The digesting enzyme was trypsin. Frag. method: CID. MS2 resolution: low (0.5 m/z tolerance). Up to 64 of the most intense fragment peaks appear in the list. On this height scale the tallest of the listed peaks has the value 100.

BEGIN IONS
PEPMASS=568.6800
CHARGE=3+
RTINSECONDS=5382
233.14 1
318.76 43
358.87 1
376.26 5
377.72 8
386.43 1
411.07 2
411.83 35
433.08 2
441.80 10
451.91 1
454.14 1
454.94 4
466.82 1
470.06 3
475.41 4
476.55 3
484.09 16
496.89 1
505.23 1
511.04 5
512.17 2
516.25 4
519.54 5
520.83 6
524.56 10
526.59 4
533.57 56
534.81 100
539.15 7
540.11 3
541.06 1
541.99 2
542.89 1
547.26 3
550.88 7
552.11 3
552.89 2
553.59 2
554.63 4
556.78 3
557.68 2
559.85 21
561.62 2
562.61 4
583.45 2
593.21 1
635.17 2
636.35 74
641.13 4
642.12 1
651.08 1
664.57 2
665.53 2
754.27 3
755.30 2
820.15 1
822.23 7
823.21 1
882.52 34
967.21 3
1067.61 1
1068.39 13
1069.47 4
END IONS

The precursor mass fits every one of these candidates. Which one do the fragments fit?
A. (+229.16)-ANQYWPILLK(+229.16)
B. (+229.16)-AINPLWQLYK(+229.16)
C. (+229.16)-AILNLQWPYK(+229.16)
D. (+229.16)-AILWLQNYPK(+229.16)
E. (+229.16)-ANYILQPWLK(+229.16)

C.

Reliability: 0.99
Peak assignments: y3(2+) 318.76; y1 376.26; b5(2+) 377.72; y4(2+) 411.83; b6(2+) 441.80; b7(2+) 534.81; y2 539.15; y2 isotope 540.11; precursor-H2O(3+) 562.61; y3 636.35; b4 641.13; b4 isotope 642.12; b5 754.27; b5 isotope 755.30; y4 822.23; y4 isotope 823.21; b6 882.52; b7 1068.39; b7 isotope 1069.47